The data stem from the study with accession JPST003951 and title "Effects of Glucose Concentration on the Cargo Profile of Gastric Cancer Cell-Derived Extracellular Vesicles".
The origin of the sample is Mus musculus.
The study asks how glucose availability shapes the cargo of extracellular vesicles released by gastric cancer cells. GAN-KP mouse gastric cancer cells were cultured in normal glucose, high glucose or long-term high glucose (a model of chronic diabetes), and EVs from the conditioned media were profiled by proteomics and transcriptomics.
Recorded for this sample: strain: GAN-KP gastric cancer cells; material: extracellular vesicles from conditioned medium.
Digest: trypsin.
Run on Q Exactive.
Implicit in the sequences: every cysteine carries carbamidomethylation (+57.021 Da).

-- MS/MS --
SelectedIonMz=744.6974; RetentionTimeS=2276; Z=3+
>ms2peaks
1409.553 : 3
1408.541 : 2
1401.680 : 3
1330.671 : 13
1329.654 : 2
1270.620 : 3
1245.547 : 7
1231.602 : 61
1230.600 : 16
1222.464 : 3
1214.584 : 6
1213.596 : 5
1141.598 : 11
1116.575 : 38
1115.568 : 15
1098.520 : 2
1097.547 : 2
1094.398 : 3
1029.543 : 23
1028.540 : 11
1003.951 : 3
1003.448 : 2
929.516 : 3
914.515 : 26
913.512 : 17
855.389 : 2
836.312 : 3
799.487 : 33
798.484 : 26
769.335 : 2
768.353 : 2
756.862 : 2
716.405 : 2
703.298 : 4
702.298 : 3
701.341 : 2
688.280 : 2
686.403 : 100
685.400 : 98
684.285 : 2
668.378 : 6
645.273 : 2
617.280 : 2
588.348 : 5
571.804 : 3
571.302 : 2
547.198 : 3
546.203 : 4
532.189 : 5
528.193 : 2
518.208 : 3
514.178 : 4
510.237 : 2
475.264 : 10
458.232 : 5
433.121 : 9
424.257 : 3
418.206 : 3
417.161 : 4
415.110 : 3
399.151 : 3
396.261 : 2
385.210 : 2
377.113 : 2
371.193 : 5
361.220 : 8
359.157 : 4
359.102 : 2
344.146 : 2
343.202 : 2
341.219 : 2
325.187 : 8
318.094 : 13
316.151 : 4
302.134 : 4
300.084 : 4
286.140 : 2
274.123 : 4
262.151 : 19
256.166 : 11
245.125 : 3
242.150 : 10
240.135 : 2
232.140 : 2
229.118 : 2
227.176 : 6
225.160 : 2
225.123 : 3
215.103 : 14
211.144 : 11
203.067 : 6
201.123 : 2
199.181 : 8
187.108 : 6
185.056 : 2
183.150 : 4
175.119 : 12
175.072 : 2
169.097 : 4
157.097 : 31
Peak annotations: 175.119 is y1, 199.181 is a2, 227.176 is b2, 232.140 is y2, 274.123 is y5++, 418.206 is y4, 836.312 is y7, 1003.448 is y16++, 1003.951 is y16++ iso1, 1094.398 is y9, 1222.464 is y10, 1408.541 is y11, 1409.553 is y11 iso1
Top hit: LILQVEKWQEECEEGEGR
Reliability: good
PTMs: only the fixed ones; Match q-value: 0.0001; Precursor neutral mass: 2231.070 Da; Order not shown by the fragments: L3-K7, C12-E13, G15-E16